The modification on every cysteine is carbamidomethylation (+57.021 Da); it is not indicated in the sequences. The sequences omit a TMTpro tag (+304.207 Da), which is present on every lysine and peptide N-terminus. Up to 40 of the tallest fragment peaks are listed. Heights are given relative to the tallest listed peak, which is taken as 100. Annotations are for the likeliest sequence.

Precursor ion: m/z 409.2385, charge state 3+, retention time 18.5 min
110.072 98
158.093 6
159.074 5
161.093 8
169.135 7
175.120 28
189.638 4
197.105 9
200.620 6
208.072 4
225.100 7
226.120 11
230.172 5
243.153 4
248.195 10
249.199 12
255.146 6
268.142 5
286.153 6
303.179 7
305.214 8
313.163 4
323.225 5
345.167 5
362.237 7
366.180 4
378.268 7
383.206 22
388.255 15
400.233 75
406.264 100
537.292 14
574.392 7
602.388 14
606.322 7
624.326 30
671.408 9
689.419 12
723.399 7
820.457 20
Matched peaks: y1 +R 175.120, y2 +Q 303.179, y3 +P 400.233, y3(2+) 200.620, y4 +H 537.292, y5 +S 624.326, y6 +V 723.399, b1 +T 406.264, b3 +PV 602.388, b4 +S 689.419, y1-NH3 158.093, y2-NH3 286.153, y3-NH3 383.206, b4-H2O 671.408, a1 378.268, a3 574.392, internal SH-CO 197.105, internal SH 225.100, internal PQ 226.120, Imm-H 110.072, intact tag 305.214
Proposed peptide: TPVSHPQR
Confidence in the match: very high
Elemental formula: C47[13C]7H89N15[15N]2O15 | Calculated monoisotopic mass: 1224.6900 Da | Matched intensity: 78% | Bonds covered: 7 of 7 | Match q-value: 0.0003 | Measured neutral mass: 1224.694 Da | Order not fixed by the main ion series: none

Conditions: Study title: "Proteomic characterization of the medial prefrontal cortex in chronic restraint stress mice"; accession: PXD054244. Origin (species): Mus musculus. Experimental condition: material: medial prefrontal cortex. The sample was digested using trypsin. Tandem mass spectra were obtained on Orbitrap Fusion Lumos.